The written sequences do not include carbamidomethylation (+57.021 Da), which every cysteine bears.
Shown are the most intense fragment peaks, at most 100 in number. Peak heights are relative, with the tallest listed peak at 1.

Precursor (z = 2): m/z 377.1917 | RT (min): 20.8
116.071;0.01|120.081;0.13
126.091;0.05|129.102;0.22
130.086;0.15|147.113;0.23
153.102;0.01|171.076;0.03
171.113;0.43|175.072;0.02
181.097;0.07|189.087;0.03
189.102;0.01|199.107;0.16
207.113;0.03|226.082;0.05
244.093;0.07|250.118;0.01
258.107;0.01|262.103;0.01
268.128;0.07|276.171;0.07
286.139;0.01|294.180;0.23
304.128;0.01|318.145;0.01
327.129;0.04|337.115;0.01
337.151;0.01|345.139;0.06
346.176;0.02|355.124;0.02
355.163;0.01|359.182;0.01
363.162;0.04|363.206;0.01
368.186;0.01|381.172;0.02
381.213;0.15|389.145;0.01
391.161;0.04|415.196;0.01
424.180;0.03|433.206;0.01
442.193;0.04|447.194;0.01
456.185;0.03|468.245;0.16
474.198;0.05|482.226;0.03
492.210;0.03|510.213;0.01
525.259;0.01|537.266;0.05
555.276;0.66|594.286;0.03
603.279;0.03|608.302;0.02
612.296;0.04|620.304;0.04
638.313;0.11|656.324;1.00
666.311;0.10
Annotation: 147.113 = y1, 294.180 = y2, 381.213 = y3, 468.245 = y4, 555.276 = y5, 656.324 = y6, 199.107 = b2, 286.139 = b3, 129.102 = y1-H2O, 130.086 = y1-NH3, 276.171 = y2-H2O, 363.206 = y3-H2O, 537.266 = y5-H2O, 638.313 = y6-H2O, 181.097 = b2-H2O, 268.128 = b3-H2O, 355.163 = b4-H2O, 442.193 = b5-H2O, 171.113 = a2, 368.186 = prec-H2O++, 171.076 = int(TS-H2O), 175.072 = int(SS), 189.087 = int(TS), 244.093 = int(SSS-H2O), 262.103 = int(SSS), 120.081 = imm. F
Potential peptides:
  PTSSSFK (secure, 99%)
Calculated mass: 752.3705 Da
Precursor error: -2.2 ppm
Precursor neutral mass: 752.369 Da

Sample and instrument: The specimen is from Homo sapiens. Tandem mass spectra were obtained by HCD.